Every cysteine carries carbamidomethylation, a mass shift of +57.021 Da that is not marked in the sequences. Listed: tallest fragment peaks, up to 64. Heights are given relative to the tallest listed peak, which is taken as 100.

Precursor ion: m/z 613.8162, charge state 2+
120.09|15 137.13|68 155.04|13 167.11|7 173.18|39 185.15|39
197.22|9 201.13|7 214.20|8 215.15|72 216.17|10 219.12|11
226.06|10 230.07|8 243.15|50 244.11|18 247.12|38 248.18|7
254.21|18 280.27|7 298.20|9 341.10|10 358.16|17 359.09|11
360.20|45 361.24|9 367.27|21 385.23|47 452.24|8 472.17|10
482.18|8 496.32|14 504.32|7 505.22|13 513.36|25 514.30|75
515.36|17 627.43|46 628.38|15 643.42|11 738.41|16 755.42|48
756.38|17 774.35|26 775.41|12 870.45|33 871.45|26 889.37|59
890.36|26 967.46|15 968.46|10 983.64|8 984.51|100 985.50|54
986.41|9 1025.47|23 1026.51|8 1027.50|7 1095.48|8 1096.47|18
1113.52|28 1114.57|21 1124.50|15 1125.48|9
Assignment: LENDQIESLR[Label:13C(6)15N(4)] (very strong)
PTMs: a heavy SILAC label on R10
Formula: C44[13C]6H85N11[15N]4O20
Intensity explained: 55%
Bonds covered: 9 of 9
Protein's organism: Homo sapiens
Measured neutral mass: 1225.618 Da
Residues whose order the peaks leave open: none
Identified fragments:
mz,ion
185.15,y1+
298.20,y2+
385.23,y3+
514.30,y4+
627.43,y5+
755.42,y6+
870.45,y7+
984.51,y8+
1113.52,y9+
243.15,b2+
472.17,b4+
167.11,y1-H2O+
280.27,y2-H2O+
367.27,y3-H2O+
496.32,y4-H2O+
738.41,y6-NH3+
967.46,y8-NH3+
1025.47,b9-NH3+
215.15,a2+
515.36,y4+ iso1
628.38,y5+ iso1
756.38,y6+ iso1
968.46,y8-NH3+ iso1
985.50,y8+ iso1
1026.51,b9-NH3+ iso1
1114.57,y9+ iso1

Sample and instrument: In terms of species, the sample is from Homo sapiens. The instrument used was Orbitrap Fusion. Fragment masses are of low resolution, good to about 0.5 m/z.